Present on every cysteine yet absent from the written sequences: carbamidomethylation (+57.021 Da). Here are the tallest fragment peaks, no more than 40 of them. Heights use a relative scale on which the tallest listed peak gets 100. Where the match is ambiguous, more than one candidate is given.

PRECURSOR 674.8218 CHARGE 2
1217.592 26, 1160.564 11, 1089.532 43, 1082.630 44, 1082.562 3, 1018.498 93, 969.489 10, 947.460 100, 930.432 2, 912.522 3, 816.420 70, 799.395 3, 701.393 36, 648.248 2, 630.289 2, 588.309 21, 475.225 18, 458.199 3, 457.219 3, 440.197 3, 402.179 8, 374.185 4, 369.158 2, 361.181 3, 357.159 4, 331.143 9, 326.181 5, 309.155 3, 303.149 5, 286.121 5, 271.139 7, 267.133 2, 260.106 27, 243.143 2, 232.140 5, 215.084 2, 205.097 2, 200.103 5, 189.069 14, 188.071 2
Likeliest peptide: MGAAAMDLINEGR
Est. probability: 0.99
Modifications: none
Elemental formula: C54H93N17O19S2
Calculated monoisotopic mass: 1347.6275 Da
Precursor mass error: +1.1 ppm
Explained intensity: 85%
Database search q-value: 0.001
Taxon: Schaalia odontolytica
Precursor neutral mass: 1347.629 Da
Order not fixed by the main ion series: G12-R13
Peak annotations:
1217.592 26 "y12", 1160.564 11 "y11", 1089.532 43 "y10", 1082.630 44 "unassigned", 1082.562 3 "unassigned", 1018.498 93 "y9", 969.489 10 "unassigned", 947.460 100 "y8", 930.432 2 "y8-NH3", 912.522 3 "unassigned", 816.420 70 "y7", 799.395 3 "y7-NH3", 701.393 36 "y6", 648.248 2 "b7", 630.289 2 "unassigned", 588.309 21 "y5", 475.225 18 "y4", 458.199 3 "y4-NH3", 457.219 3 "y4-H2O", 440.197 3 "unassigned", 402.179 8 "b5", 374.185 4 "a5", 369.158 2 "unassigned", 361.181 3 "y3", 357.159 4 "unassigned", 331.143 9 "b4", 326.181 5 "unassigned", 309.155 3 "unassigned", 303.149 5 "a4", 286.121 5 "unassigned", 271.139 7 "internal GAAA", 267.133 2 "unassigned", 260.106 27 "b3", 243.143 2 "unassigned", 232.140 5 "y2", 215.084 2 "unassigned", 205.097 2 "unassigned", 200.103 5 "internal GAA", 189.069 14 "b2", 188.071 2 "unassigned"

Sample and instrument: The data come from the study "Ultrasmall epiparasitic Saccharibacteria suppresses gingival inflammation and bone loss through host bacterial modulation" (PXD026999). Sample organism: Schaalia odontolytica. The proteins were cleaved with trypsin. The mass spectrometer used for acquisition was Orbitrap Fusion.